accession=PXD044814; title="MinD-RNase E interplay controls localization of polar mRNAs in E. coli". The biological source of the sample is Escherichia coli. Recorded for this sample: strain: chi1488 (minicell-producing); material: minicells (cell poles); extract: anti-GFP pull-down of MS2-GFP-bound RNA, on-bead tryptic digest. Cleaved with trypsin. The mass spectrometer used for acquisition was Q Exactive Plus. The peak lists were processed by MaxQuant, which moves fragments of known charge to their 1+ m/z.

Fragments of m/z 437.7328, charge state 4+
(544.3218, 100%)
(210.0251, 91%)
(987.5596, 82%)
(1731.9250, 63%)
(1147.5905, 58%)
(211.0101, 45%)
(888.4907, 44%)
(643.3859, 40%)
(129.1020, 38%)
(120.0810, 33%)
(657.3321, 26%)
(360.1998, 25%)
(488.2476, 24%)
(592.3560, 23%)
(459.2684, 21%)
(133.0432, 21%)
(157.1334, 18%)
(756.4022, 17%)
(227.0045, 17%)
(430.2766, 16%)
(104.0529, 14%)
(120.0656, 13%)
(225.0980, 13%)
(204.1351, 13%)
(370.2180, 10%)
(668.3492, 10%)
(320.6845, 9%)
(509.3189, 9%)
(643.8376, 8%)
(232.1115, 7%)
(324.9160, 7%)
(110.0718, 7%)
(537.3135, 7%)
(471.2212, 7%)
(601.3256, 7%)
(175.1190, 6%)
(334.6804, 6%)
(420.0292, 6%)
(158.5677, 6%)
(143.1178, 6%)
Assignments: 204.1351 (y2), 888.4907 (y8), 987.5596 (y9), 1147.5905 (y10), 488.2476 (b5), 601.3256 (b6), 129.1020 (y1-H2O), 471.2212 (b5-NH3), 133.0432 (immonium C(cam))
Peptide call: SGKTNLC(+57.02)VAVRETQGK
ID confidence: strong
Chemical formula: C71H126N24O25S
Calculated mass: 1746.9047 Da
Precursor error: -1.5 ppm
Cleavages seen: 5 of 15
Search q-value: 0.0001
Protein match: S-(hydroxymethyl)glutathione dehydrogenase (frmA, Q8X5J4)
Position in protein: 100-115
Species: Escherichia coli